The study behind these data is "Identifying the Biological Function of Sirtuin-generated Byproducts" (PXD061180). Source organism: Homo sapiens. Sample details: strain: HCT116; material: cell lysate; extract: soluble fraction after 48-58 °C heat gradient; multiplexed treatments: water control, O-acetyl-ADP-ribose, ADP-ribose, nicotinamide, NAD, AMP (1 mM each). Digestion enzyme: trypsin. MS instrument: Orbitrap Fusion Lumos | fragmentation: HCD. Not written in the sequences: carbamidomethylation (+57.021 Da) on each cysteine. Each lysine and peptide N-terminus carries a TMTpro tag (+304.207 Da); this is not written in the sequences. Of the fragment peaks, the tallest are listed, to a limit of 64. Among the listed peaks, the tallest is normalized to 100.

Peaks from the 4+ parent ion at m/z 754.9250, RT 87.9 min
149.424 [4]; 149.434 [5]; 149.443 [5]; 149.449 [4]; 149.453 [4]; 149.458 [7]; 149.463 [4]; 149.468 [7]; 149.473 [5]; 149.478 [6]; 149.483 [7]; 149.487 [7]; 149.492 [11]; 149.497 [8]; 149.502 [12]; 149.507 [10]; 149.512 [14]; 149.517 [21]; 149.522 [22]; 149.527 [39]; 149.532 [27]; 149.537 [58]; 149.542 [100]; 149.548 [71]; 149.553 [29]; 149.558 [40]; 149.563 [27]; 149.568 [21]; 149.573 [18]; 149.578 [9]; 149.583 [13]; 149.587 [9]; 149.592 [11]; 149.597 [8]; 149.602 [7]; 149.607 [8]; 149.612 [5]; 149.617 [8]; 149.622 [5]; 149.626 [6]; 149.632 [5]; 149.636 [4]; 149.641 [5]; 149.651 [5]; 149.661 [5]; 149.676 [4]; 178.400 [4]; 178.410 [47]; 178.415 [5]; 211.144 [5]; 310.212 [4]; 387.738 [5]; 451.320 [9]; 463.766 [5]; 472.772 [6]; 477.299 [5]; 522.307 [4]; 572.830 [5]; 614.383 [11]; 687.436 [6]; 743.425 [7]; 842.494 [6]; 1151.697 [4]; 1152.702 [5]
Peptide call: ATPLSSTVTLSMSADVPLVVEYK 90%
PTMs: only the fixed ones; Calculated monoisotopic mass: 3015.6699 Da; Mass error: +0.3 ppm; Intensity explained: 6%; Bonds covered: 7 of 22; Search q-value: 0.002; Protein: Proliferating cell nuclear antigen (PCNA, P12004); Taxon: Homo sapiens; Order not fixed by the main ion series: A1-T2, P3-L4, S5-V16, P17-V19
Identified fragments: 451.320 (y1), 614.383 (y2), 743.425 (y3), 842.494 (y4), 1151.697 (y7), 477.299 (b2), 687.436 (b4), 1152.702 (y7 M+1)